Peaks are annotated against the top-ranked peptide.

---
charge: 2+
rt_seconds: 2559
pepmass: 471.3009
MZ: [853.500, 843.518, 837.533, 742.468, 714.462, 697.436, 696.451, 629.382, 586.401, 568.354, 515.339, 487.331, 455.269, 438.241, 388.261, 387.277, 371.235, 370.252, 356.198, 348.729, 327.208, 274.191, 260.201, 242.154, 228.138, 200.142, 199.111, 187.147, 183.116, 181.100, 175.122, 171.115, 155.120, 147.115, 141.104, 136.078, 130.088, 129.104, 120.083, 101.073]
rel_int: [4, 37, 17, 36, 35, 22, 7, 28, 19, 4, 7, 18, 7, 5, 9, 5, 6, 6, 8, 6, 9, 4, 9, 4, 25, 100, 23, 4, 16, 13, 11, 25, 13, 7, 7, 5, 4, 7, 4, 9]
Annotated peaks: 147.12 [y1], 260.20 [y2], 388.26 [y3], 487.33 [y4], 586.40 [y5], 714.46 [y6], 228.14 [b2], 356.20 [b3], 455.27 [b4], 129.10 [y1-H2O], 130.09 [y1-NH3], 370.25 [y3-H2O], 371.24 [y3-NH3], 697.44 [y6-NH3], 438.24 [b4-NH3], 200.14 [a2], 242.15 [internal-IQ], 327.21 [internal-QVV], 101.07 [immonium Q]
Candidate sequences: {"NIQVVQLK": 0.95}
Modified residues: none | Chemical formula: C42H76N12O12 | Mass error: +17.7 ppm | Matched intensity: 53% | Bond coverage: 6 of 7 | Source protein: RNA polymerase subunit sigma-70 (deoR, A0A1D2LIC1) | Protein's organism: Brochothrix thermosphacta | Observed mass: 940.587 Da

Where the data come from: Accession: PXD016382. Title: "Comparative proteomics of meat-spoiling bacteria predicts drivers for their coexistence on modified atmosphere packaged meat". Sample details: material: bacterial cells; medium: meat simulation medium; time: exponential growth phase. Protease used: trypsin. Note that the data were acquired on Q Exactive HF-X with HCD fragmentation.